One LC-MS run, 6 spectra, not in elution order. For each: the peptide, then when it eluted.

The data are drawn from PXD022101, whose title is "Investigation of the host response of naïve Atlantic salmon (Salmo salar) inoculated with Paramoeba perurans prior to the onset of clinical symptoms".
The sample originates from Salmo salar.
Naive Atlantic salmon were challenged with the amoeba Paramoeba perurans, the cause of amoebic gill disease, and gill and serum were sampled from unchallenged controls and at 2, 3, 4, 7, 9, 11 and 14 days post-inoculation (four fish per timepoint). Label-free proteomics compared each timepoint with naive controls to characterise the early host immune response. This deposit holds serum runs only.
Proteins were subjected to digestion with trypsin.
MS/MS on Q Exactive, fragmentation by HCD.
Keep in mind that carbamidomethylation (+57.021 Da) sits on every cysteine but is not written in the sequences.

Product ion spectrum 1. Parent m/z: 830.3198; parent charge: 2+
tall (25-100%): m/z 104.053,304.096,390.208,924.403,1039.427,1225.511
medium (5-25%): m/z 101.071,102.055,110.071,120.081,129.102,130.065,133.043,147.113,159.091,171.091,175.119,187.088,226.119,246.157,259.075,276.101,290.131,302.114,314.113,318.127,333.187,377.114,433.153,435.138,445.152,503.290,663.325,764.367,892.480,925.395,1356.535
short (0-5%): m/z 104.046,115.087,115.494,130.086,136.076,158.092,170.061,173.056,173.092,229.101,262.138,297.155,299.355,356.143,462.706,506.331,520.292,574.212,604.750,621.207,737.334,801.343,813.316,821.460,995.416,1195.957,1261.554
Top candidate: DGMMWDCTCIGSAR (0.99)
Matched peaks: [(104.05, "M immonium"), (133.04, "C(cam) immonium"), (158.09, "y1-NH3"), (159.09, "W immonium"), (173.06, "b2"), (175.12, "y1"), (246.16, "y2"), (276.10, "a3"), (290.13, "internal MW-CO"), (302.11, "internal WD"), (304.10, "b3"), (318.13, "internal MW"), (333.19, "y3"), (377.11, "internal DCT"), (390.21, "y4"), (433.15, "internal MWD"), (435.14, "b4"), (462.71, "y8^2+"), (503.29, "y5"), (604.75, "y10-NH3^2+"), (621.21, "b5"), (663.33, "y6"), (764.37, "y7"), (924.40, "y8"), (1039.43, "y9"), (1225.51, "y10"), (1356.54, "y11")]
Eluted at 38.2 min

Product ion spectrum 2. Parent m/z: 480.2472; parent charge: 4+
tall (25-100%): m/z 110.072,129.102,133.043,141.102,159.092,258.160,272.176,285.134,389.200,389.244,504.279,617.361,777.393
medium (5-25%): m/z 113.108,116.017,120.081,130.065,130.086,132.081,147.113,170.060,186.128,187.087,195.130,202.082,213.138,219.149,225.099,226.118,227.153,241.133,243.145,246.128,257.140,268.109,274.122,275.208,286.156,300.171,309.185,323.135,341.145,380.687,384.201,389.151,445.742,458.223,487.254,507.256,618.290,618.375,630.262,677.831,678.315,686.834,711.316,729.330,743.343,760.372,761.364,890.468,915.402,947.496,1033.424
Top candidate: IWVFHSNSGLCLDNKK (0.99)
Matched peaks: [(110.07, "H immonium"), (120.08, "F immonium"), (129.10, "y1-H2O"), (130.09, "y1-NH3"), (133.04, "C(cam) immonium"), (147.11, "y1"), (159.09, "W immonium"), (195.13, "y3^2+"), (202.08, "internal SN"), (225.10, "internal HS"), (243.15, "internal NK"), (246.13, "internal LC-CO"), (257.14, "internal FH-CO"), (258.16, "internal WV-CO"), (272.18, "a2"), (274.12, "internal LC"), (275.21, "y2"), (285.13, "internal FH"), (286.16, "internal WV"), (300.17, "b2"), (309.19, "y5^2+"), (380.69, "y6-NH3^2+"), (384.20, "internal VFH"), (389.15, "internal CLD"), (389.20, "y6^2+"), (445.74, "y7^2+"), (458.22, "y12^3+"), (487.25, "y4-NH3"), (504.28, "y4"), (617.36, "y5"), (677.83, "y12-H2O^2+"), (678.32, "y12-NH3^2+"), (686.83, "y12^2+"), (760.37, "y13^2+"), (777.39, "y6"), (890.47, "y7"), (947.50, "y8")]
Eluted at 33.2 min

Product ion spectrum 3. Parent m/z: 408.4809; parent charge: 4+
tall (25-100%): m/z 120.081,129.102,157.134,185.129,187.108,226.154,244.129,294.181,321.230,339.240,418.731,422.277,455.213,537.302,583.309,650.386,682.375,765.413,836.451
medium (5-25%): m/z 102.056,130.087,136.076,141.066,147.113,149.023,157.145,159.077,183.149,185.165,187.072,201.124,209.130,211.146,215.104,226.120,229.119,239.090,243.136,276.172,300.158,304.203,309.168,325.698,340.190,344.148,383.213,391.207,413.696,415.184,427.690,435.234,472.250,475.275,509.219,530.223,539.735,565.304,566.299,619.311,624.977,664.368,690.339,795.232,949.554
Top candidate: KPLEDVLADLDKFK (0.99)
Matched peaks: [(102.06, "E immonium"), (120.08, "F immonium"), (129.10, "y1-H2O"), (130.09, "y1-NH3"), (147.11, "y1"), (157.13, "internal LA-CO"), (159.08, "internal AD-CO"), (183.15, "internal PL-CO"), (185.13, "internal LA"), (187.07, "internal AD"), (187.11, "internal DV-CO"), (201.12, "internal DL-CO"), (209.13, "b2-NH3"), (211.15, "internal PL"), (215.10, "internal DV"), (226.15, "b2"), (229.12, "internal DL"), (243.14, "internal LE"), (244.13, "internal DK"), (276.17, "y2-H2O"), (294.18, "y2"), (300.16, "internal LAD"), (321.23, "b3-H2O"), (325.70, "y5^2+"), (339.24, "b3"), (340.19, "internal PLE"), (344.15, "internal EDV"), (383.21, "y6^2+"), (415.18, "internal ADLD"), (418.73, "y7^2+"), (422.28, "y3"), (455.21, "internal PLED"), (475.28, "y8^2+"), (537.30, "y4"), (565.30, "b5-H2O"), (583.31, "b5"), (650.39, "y5"), (664.37, "b6-H2O"), (682.38, "b6"), (765.41, "y6"), (836.45, "y7")]
Eluted at 46.0 min

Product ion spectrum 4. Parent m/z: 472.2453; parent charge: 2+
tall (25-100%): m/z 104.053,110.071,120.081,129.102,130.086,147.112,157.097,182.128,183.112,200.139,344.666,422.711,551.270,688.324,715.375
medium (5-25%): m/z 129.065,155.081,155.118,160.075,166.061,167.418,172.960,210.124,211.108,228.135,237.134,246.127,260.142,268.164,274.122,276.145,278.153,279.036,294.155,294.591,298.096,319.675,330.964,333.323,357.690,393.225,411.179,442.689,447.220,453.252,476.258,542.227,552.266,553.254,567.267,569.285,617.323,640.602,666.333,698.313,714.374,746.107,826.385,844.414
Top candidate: VGVHCIMK (0.99)
Matched peaks: [(104.05, "M immonium"), (110.07, "H immonium"), (129.10, "a2"), (130.09, "y1-NH3"), (147.11, "y1"), (157.10, "b2"), (237.13, "internal VH"), (246.13, "internal CI-CO"), (260.14, "y2-H2O"), (274.12, "internal CI"), (278.15, "y2"), (294.16, "internal GVH"), (298.10, "internal HC"), (344.67, "y5^2+"), (393.23, "b4"), (411.18, "internal HCI"), (422.71, "y7^2+"), (551.27, "y4"), (553.25, "b5"), (666.33, "b6"), (688.32, "y5"), (844.41, "y7")]
Eluted at 15.6 min

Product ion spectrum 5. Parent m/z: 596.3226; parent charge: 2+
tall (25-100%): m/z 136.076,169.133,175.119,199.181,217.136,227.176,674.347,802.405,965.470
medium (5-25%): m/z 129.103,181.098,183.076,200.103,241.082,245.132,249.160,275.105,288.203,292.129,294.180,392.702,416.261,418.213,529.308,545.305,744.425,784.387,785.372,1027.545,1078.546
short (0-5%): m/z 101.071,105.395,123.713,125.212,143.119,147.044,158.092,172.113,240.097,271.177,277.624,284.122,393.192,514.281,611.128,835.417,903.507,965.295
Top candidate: LLYQEEQLR (0.99)
Matched peaks: [(101.07, "Q immonium"), (136.08, "Y immonium"), (158.09, "y1-NH3"), (175.12, "y1"), (199.18, "a2"), (227.18, "b2"), (271.18, "y2-NH3"), (288.20, "y2"), (292.13, "internal YQ"), (392.70, "y6-H2O^2+"), (393.19, "y6-NH3^2+"), (416.26, "y3"), (545.31, "y4"), (674.35, "y5"), (784.39, "y6-H2O"), (785.37, "y6-NH3"), (802.41, "y6"), (965.47, "y7"), (1078.55, "y8")]
Eluted at 26.9 min

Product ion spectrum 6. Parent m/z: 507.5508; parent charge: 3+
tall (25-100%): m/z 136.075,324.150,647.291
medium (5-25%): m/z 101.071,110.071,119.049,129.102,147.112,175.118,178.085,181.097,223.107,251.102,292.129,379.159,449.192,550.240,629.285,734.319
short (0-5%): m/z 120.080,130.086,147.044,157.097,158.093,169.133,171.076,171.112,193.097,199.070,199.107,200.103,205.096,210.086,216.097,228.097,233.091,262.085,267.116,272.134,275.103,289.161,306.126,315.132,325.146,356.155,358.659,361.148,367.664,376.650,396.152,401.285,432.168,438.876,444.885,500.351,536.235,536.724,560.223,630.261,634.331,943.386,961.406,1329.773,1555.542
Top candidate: YSYQSGTSPTCNR (0.99)
Matched peaks: [(101.07, "Q immonium"), (136.08, "Y immonium"), (158.09, "y1-NH3"), (171.11, "internal PT-CO"), (175.12, "y1"), (181.10, "internal PT-H2O"), (199.11, "internal PT"), (216.10, "internal QS"), (223.11, "a2"), (233.09, "b2-H2O"), (251.10, "b2"), (262.09, "internal TC"), (272.13, "y2-NH3"), (289.16, "y2"), (292.13, "internal YQ"), (324.15, "y5^2+"), (358.66, "y6-H2O^2+"), (361.15, "internal SYQ-H2O"), (367.66, "y6^2+"), (379.16, "internal SYQ"), (396.15, "b3-H2O"), (432.17, "y3-NH3"), (449.19, "y3"), (550.24, "y4"), (629.29, "y5-H2O"), (630.26, "y5-NH3"), (647.29, "y5"), (734.32, "y6"), (961.41, "y9-H2O")]
Eluted at 16.1 min